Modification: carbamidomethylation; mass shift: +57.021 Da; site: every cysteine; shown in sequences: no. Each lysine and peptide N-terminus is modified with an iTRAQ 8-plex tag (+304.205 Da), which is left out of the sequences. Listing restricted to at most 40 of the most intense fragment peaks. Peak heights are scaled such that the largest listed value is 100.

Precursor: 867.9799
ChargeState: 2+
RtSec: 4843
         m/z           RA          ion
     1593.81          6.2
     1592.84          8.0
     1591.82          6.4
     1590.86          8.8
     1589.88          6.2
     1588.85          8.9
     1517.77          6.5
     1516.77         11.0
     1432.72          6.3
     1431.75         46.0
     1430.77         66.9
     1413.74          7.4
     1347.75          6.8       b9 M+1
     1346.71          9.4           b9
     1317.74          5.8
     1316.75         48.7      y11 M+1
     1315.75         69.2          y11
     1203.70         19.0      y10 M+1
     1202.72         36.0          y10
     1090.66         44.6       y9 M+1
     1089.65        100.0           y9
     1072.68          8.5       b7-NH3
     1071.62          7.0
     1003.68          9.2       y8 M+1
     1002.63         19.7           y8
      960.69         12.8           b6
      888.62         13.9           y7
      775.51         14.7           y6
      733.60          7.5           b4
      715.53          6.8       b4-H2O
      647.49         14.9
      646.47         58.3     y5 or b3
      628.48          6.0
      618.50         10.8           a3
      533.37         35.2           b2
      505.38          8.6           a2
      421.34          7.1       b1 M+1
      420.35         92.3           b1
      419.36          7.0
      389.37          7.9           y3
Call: DLLSNLEQEITR
Confidence: 0.99
Formula: C67[13C]7H127N20[15N]O26; Explained intensity: 74%; Bond coverage: 7 of 11; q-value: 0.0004; Protein match: mRNA export factor GLE1 (Gle1, Q4KLN4); Protein positions: 321-332; Neutral mass: 1733.945 Da; Residues the ladder does not order: E7-E9, I10-R12

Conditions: Material from Rattus rattus was analysed. Sample conditions: material: INS-1E insulinoma cells; strain: INS-1E. Proteins were digested with trypsin. Fragmentation by CID; spectra measured on LTQ Orbitrap Velos. Fragment masses are of low resolution, good to about 0.5 m/z.